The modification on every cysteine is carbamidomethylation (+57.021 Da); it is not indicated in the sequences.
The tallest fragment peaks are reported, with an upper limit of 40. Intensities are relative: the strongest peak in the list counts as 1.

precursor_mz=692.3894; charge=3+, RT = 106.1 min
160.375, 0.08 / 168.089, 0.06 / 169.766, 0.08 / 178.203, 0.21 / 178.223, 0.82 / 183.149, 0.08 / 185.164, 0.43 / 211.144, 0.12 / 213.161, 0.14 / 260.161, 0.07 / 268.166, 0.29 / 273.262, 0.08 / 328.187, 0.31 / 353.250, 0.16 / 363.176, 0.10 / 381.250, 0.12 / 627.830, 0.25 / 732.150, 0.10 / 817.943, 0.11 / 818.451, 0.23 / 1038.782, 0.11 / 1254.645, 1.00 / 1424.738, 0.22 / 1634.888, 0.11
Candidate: LVDLPLGLPFYK(gg)WMLR
How sure: very likely, 90%
Modifications: a diglycine remnant of ubiquitin on K12
Error: +1.2 ppm
Bond coverage: 5 of 15
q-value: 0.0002
From protein: E3 ubiquitin-protein ligase TRIP12 (TRIP12, Q14669)
Neutral mass: 2074.146 Da
Order taken from the database: L1-V2, P5-L6, G7-L8, P9-R16
Explained peaks: 1254.645 is y8, 627.830 is y8(2+), 1424.738 is y10, 1634.888 is y12, 817.943 is y12(2+), 213.161 is b2, 328.187 is b3, 185.164 is a2, 183.149 is internal LP-CO, 211.144 is internal LP, 268.166 is internal PLG, 381.250 is internal LPLG

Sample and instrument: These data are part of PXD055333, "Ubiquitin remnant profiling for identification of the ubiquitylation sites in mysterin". This sample is of Homo sapiens origin. Proteins were subjected to digestion with trypsin. Spectra from Orbitrap Fusion Lumos, fragmentation method HCD.